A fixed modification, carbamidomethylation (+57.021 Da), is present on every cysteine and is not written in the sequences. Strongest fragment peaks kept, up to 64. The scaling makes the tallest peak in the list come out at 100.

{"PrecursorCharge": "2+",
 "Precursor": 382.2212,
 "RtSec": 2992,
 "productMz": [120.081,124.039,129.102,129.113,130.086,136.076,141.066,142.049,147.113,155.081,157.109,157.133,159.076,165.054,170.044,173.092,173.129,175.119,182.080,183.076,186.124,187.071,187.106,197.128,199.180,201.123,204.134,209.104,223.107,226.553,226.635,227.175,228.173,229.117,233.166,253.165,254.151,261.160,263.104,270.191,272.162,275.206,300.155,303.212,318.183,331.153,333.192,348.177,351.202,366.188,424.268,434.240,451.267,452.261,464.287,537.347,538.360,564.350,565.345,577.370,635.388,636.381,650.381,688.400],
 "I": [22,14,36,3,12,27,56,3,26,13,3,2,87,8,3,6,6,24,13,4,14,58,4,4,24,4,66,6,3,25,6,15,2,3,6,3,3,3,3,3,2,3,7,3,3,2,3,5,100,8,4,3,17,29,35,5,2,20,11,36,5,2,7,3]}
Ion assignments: 147.113 y1 +K; 204.134 y2 +G; 351.202 y3 +F; 464.287 y4 +I; 577.370 y5 +L; 187.071 b2 +GE; 300.155 b3 +L; 129.102 y1-H2O; 130.086 y1-NH3; 186.124 y2-H2O; 187.106 y2-NH3; 333.192 y3-H2O; 688.400 y6-H2O; 159.076 a2; 272.162 a3; 199.180 internal-LI-CO; 227.175 internal-LI; 233.166 internal-IF-CO; 261.160 internal-IF; 318.183 internal-IFG; 120.081 imm(F)
Proposed sequence: GELIFGK
Est. probability: 98%
Elemental formula: C36H58N8O10
Mass error: +0.3 ppm
Bond coverage: 5 of 6
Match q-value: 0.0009
From protein: Purine nucleoside phosphorylase (Ferpe_0172, H9U9Y0)
Organism: Fervidobacterium pennivorans
Observed mass: 762.428 Da
Order not fixed by the main ion series: G1-E2

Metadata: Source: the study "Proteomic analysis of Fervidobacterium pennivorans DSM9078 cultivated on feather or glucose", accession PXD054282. Biological source: Fervidobacterium pennivorans DSM 9078. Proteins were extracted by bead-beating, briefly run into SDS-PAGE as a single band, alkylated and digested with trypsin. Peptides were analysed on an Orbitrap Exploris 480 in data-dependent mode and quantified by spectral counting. Conditions of this sample: strain: DSM 9078; genome: CP003260. The proteins underwent trypsin digestion. Recorded on Orbitrap Exploris 480.